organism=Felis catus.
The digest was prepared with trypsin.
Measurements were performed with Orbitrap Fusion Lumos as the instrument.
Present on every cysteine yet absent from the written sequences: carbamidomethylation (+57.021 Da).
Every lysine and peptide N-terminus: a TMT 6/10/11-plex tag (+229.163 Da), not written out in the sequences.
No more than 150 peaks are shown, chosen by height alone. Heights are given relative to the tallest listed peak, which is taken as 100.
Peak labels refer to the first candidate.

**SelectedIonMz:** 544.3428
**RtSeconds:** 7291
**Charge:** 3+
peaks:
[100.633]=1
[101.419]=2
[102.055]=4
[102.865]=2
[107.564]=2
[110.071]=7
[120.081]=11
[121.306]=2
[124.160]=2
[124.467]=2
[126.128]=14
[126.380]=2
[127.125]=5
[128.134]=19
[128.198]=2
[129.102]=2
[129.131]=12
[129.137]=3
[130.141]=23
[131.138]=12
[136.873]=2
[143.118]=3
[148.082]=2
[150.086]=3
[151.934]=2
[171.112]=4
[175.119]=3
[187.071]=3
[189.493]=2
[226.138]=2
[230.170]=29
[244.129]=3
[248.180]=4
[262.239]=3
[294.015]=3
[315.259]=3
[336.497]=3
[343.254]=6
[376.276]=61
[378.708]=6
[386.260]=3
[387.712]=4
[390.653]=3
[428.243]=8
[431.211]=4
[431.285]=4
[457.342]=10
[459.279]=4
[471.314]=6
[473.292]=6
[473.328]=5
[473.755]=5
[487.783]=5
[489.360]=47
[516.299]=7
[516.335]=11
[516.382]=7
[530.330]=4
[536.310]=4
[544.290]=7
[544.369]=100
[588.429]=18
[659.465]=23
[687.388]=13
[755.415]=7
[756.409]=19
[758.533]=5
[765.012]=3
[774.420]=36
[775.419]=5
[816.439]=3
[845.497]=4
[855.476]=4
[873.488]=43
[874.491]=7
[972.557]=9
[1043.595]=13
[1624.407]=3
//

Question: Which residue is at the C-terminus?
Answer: Lysine, K.

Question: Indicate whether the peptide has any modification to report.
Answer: No, none to report.

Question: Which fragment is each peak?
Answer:
126.13  reporter
127.13  reporter
128.13  reporter
129.13  reporter
129.14  reporter
130.14  reporter
131.14  reporter
143.12  int. VA-CO
171.11  int. VA
230.17  tag ion
315.26  a1
343.25  b1
376.28  y1
471.31  b2
489.36  y2
530.33  y8^2
588.43  y3
659.47  y4
687.39  b4
756.41  b5-H2O
758.53  y5
774.42  b5
775.42  b5 M+1
845.50  a6
855.48  b6-H2O
873.49  b6
874.49  b6 M+1
972.56  b7
1043.60  b8

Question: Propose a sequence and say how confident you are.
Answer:
- IQTDSVVAVLK, 99%

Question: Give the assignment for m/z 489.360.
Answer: The peak at m/z 489.360 comes from y2, that is, the last 2 residues (LK), charge 1+.

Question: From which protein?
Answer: Porphobilinogen deaminase (HMBS, D3W810), residues 33 to 43.

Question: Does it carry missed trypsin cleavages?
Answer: Count: 0.